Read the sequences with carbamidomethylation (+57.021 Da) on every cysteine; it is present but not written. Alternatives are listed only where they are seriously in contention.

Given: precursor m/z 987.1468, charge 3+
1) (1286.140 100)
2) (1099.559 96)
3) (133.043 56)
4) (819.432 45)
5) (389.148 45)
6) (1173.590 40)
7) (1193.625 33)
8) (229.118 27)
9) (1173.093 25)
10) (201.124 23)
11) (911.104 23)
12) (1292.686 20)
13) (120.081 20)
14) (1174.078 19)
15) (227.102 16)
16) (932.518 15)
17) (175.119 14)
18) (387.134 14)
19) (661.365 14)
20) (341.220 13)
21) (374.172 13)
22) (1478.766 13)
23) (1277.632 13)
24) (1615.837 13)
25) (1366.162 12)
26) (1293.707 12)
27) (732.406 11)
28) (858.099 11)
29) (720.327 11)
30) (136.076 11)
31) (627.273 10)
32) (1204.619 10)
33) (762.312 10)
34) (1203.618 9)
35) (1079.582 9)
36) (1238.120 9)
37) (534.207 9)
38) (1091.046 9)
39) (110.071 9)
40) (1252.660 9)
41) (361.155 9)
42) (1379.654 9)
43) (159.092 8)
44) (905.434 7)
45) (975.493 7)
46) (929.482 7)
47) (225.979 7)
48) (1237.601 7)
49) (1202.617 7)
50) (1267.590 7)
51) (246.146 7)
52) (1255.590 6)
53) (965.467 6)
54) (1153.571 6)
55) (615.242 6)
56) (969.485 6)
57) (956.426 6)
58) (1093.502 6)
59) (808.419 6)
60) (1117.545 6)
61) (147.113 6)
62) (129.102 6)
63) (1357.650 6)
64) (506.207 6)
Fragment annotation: 1286.14 -> y22++, 1099.56 -> y19++, 133.04 -> Imm-C(cam), 819.43 -> y8, 389.15 -> b3, 1173.59 -> y20++ isotope, 1193.63 -> y11, 229.12 -> b2, 1173.09 -> y20++, 201.12 -> a2, 911.10 -> y23+++, 1292.69 -> y12, 120.08 -> Imm-F, 227.10 -> int. PE, 932.52 -> y9, 175.12 -> y1, 387.13 -> int. ECP, 661.37 -> y6, 374.17 -> int. PEF, 1478.77 -> y13, 1277.63 -> y22-NH3++, 1615.84 -> y14, 1366.16 -> y23++, 732.41 -> y7, 720.33 -> int. PEDLQH, 762.31 -> b6, 1079.58 -> y10, 1091.05 -> y19-NH3++, 110.07 -> Imm-H, 361.16 -> a3, 159.09 -> Imm-W, 1237.60 -> y21++, 615.24 -> b5, 808.42 -> y14++, 1357.65 -> y23-NH3++
Match: VECPEFPEDLQHWVNFISASSQALR (confidence 90%)
Mods: only the fixed ones | Elemental formula: C132H195N35O41S | Calculated mass: 2958.3970 Da | Explained intensity: 77% | Bonds covered: 15 of 24 | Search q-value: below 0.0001 | Neutral mass: 2958.419 Da

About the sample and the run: The sample was sourced from Scophthalmus maximus. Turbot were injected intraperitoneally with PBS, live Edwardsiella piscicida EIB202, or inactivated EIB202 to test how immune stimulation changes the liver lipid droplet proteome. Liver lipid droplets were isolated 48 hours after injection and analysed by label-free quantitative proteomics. Conditions of this sample: material: liver lipid droplets; time: 48 hours post-injection; treatment: PBS injection (control). Protease for the digest: trypsin. Peptides were fragmented with HCD and the spectra were recorded on Q Exactive HF.